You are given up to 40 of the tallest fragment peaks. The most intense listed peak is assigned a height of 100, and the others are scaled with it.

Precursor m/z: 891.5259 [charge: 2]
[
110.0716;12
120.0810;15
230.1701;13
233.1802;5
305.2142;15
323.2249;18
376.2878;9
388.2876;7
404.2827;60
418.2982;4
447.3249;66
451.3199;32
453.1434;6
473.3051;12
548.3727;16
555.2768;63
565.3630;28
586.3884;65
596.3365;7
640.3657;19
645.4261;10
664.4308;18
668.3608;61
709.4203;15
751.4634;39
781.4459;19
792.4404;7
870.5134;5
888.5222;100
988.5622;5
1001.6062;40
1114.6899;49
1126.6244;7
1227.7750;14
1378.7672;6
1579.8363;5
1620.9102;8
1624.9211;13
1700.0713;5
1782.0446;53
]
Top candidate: (tmtpro)-VC(triox)LLIHSVNK(tmtpro)
Confidence: 90%
Formula: C66[13C]14H138N16[15N]4O22S
Matched intensity: 67%
Bond coverage: 9 of 9
Protein's organism: Python bivittatus
Measured neutral mass: 1781.037 Da
Order not fixed by the main ion series: none
Fragment ions: 110.0716 -> Imm-H; 305.2142 -> intact tag; 376.2878 -> a1; 404.2827 -> b1; 451.3199 -> y1; 555.2768 -> b2; 565.3630 -> y2; 640.3657 -> a3; 664.4308 -> y3; 668.3608 -> b3; 751.4634 -> y4; 781.4459 -> b4; 870.5134 -> y5-H2O; 888.5222 -> y5; 1001.6062 -> y6; 1114.6899 -> y7; 1227.7750 -> y8; 1378.7672 -> y9; 1782.0446 -> precursor

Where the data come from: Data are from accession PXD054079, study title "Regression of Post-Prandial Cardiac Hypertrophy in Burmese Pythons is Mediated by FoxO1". The specimen is from Python bivittatus. Sample conditions: material: heart ventricle tissue; mixed: pooled feeding timepoints (TMT multiplex). Digested with trypsin. Spectrometer: Q Exactive HF-X. Note that fragments of known charge are reported as if singly charged.